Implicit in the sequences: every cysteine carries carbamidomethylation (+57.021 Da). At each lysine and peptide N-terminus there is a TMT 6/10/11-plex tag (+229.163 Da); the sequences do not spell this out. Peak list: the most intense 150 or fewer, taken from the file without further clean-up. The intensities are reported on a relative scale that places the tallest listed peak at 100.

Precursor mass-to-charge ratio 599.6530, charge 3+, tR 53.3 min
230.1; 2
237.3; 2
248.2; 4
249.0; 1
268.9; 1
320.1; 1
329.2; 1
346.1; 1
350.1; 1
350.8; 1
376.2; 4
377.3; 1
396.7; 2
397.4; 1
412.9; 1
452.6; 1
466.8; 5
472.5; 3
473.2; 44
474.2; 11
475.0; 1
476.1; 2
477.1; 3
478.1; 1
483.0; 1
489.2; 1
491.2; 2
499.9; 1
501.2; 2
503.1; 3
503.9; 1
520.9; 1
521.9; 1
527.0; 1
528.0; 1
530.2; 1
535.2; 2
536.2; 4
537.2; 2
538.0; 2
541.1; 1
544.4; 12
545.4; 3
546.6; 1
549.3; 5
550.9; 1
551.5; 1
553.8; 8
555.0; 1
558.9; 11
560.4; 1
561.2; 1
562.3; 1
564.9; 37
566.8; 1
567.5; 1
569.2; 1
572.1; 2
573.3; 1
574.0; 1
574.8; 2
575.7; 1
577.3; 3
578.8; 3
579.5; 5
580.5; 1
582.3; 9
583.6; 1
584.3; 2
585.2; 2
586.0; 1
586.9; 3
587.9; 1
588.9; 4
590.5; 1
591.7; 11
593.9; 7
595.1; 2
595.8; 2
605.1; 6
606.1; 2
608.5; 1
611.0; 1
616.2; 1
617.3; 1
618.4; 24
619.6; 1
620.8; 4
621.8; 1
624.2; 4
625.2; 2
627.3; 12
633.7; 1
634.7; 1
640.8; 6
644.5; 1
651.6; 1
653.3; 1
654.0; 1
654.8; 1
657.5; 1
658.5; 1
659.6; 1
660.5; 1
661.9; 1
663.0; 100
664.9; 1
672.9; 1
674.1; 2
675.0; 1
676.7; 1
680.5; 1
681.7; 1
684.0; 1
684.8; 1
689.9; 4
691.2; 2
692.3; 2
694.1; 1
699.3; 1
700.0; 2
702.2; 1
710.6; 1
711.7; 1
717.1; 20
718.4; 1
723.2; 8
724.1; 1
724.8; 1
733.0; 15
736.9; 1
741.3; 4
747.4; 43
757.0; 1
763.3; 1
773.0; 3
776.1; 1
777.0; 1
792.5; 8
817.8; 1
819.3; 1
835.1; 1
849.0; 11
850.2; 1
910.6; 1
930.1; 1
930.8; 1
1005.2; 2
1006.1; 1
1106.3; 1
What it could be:
* TCPSCGITFAPK | 90%
Modifications: only the fixed ones
Mass error: +0.3 ppm
Matched intensity: 38%
Cleavages seen: 5 of 11
From protein: Adenylate cyclase type 9 (Adcy9, P51830)
Residues: 629-640
Species: Mus musculus
Residues whose order the peaks leave open: T1-C2, P3-I7, T8-F9
Identified fragments: 376.2 is y1 | 473.2 is y2 | 544.4 is y3 | 792.5 is y5 | 396.7 is y5 2+ | 491.2 is b2 | 627.3 is b9 2+ | 663.0 is b10 2+ | 618.4 is b9-H2O 2+ | 377.3 is y1 iso1 | 474.2 is y2 iso1 | 545.4 is y3 iso1

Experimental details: Sample from Mus musculus. The peptides result from digestion with trypsin. Precursors were fragmented using CID. Fragment masses are of low resolution, good to about 0.5 m/z.